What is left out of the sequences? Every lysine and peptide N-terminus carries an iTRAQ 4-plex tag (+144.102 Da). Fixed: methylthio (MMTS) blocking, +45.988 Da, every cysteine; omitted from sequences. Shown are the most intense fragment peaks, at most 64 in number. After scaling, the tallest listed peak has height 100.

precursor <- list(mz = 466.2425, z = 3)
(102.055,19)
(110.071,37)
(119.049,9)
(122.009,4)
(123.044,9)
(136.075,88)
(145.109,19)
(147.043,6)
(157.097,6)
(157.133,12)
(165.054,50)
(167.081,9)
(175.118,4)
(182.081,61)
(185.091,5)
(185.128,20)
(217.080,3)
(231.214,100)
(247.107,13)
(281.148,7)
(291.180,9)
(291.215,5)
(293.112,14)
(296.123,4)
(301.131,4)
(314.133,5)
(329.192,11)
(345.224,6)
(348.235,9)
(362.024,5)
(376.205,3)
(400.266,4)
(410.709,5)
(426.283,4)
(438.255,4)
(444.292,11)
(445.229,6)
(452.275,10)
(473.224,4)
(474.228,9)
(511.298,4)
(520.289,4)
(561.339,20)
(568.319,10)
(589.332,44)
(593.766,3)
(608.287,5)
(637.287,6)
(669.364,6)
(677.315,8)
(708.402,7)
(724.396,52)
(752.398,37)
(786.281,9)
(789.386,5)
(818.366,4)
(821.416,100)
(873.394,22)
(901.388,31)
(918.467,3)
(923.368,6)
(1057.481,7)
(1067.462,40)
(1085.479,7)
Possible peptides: no peptide assigned
Observed mass: 1395.706 Da

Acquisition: Organisms in this study: Triticum aestivum and Triticum turgidum subsp. durum. Amylase/trypsin inhibitors (ATIs) were silenced in common wheat (Bobwhite, by RNAi) and durum wheat (Svevo, by CRISPR-Cas9 editing), and controls and silenced lines were compared by several LC-MS/MS quantitation approaches. In this iTRAQ dataset each durum or common wheat repetition combined the control cultivar (two channels) and one silenced line (two channels) in a 4-plex, fractionated into 12 high-pH fractions. Sample conditions: material: wholemeal flour (grain); extract: total extractable protein (50% 1-propanol, Tris-HCl, DTT), tryptic peptides; itraq mix: control cultivar (114, 116) and ATI-silenced line (115, 117). Peptides were produced with trypsin as the protease. Instrument: Q Exactive HF.